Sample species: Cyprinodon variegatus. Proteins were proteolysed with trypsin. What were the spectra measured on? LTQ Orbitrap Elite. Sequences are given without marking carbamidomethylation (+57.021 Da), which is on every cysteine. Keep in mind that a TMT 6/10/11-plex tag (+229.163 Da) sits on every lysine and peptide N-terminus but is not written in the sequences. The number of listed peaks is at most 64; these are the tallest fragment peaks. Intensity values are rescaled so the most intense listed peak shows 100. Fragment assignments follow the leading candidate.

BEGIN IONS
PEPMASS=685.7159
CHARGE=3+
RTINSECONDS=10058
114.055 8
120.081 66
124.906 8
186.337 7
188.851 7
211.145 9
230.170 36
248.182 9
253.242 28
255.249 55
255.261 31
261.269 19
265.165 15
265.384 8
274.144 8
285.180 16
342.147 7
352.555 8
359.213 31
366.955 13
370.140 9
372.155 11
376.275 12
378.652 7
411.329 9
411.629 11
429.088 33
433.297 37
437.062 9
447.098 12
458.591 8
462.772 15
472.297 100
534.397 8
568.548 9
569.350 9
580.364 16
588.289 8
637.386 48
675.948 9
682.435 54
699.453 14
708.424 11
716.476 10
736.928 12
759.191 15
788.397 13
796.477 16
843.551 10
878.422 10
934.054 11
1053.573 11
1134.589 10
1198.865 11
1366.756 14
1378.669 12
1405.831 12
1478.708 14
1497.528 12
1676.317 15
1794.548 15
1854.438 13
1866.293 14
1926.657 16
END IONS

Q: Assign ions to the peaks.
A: 120.081 -> immonium F | 230.170 -> intact tag | 359.213 -> b1 | 376.275 -> y1 | 433.297 -> y2 | 472.297 -> b2 | 569.350 -> b3 | 580.364 -> y3 | 637.386 -> y4 | 682.435 -> b4 | 708.424 -> y5 | 796.477 -> b5 | 1053.573 -> b7

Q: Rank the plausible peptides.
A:
* EIPLNQEFFAGFGK | 99%